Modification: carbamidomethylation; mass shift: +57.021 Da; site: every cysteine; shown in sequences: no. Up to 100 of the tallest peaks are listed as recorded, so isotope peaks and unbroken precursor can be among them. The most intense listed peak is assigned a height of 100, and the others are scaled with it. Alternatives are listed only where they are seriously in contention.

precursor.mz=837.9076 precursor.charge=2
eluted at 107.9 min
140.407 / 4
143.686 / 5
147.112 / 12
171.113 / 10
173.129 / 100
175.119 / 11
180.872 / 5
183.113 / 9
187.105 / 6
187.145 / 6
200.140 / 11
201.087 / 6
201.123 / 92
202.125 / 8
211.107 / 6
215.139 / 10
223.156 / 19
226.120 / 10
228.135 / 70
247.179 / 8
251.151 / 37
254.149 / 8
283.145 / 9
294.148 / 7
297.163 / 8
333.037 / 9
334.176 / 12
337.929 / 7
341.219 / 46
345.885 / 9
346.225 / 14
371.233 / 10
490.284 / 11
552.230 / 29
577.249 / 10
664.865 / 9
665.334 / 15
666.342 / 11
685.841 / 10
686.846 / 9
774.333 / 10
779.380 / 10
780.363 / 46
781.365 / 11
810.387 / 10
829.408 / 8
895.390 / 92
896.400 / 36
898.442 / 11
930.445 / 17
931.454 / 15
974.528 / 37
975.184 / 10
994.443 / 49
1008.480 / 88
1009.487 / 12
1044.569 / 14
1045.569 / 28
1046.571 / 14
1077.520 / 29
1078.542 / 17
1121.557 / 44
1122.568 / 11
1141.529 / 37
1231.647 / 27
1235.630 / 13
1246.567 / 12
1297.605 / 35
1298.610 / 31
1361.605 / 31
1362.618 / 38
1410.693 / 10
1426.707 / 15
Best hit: TVIGYFSQNIEEM[Oxidation]K, probability 0.99
PTMs: oxidation on M13 | Monoisotopic mass: 1673.7971 Da | Mass error: +2.1 ppm | Intensity explained: 37% | Cleavages seen: 8 of 13 | Measured neutral mass: 1673.801 Da | Order taken from the database: T1-V2, S7-I10
Fragment annotation:
y1	147.112
a2	173.129
b2-H2O	183.113
b2	201.123
b2 isotope	202.125
y2	294.148
IGY internal	334.176
b4	371.233
y4	552.230
p-NH3^2+	829.408
y8-CH4SO	930.445
y8-CH4SO isotope	931.454
y8	994.443
y9-CH4SO	1077.520
y9	1141.529
y11-CH4SO	1297.605
y11-CH4SO isotope	1298.610
y11	1361.605
y11 isotope	1362.618
y12-CH4SO	1410.693

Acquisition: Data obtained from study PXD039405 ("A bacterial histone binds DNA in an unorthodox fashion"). Sample conditions: organism: Bdellovibrio bacteriovorus; material: cells; extract: whole cell extract; method: Q Exactive, HCD, 120 min gradient. Cleaved with trypsin. Fragmentation mode: HCD.